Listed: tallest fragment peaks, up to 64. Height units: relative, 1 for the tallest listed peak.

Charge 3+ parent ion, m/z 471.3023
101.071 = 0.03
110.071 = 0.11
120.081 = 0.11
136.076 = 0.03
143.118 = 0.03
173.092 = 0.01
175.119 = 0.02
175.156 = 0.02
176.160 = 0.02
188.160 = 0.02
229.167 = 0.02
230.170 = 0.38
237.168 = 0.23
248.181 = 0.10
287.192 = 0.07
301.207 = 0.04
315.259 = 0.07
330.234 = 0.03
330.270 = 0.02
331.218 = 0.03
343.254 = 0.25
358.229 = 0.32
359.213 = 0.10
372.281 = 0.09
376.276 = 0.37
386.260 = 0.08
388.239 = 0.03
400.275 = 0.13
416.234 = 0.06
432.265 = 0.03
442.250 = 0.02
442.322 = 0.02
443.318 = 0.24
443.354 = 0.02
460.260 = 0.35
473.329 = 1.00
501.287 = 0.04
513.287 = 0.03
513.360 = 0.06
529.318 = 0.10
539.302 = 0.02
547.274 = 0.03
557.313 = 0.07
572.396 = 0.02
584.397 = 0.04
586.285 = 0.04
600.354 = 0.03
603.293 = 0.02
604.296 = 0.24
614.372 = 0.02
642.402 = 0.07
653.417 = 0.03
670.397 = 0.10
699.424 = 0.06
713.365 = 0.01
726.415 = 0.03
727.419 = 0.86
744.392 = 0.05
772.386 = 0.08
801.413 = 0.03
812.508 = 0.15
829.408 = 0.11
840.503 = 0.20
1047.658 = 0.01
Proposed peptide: [TMT6plex]-ETPIGLVPK[TMT6plex], 99%
Modified residues: a TMT 6/10/11-plex tag on the N-terminus and a TMT 6/10/11-plex tag on K9 | Elemental formula: C60[13C]8H116N12[15N]2O17 | Bonds covered: 8 of 8 | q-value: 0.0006 | Protein match: Phosphoenolpyruvate carboxykinase [GTP], mitochondrial (PCK2, Q16822) | Location: 570-578
Ion assignments: 473.329 y2 | 727.419 b5 | 230.170 cleaved tag | 376.276 y1 | 460.260 b2 | 237.168 y2^2 | 840.503 b6 | 812.508 a6 | 529.318 a3 | 670.397 b4 | 359.213 b1 | 642.402 a4 | 557.313 b3 | 699.424 a5 | 432.265 a2 | 331.218 a1 | 442.250 b2-18 | 539.302 b3-18 | 572.396 y3

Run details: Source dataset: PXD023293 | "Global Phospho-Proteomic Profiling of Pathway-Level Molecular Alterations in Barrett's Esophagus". Species of origin: Homo sapiens. Experimental condition: material: esophageal biopsy; multiplexed: Barrett's esophagus, paired adjacent normal and non-Barrett's control biopsies. The proteins were cleaved with trypsin. Measured on Q Exactive HF-X. Fragments with a clear isotope pattern were recalculated as singly charged ions.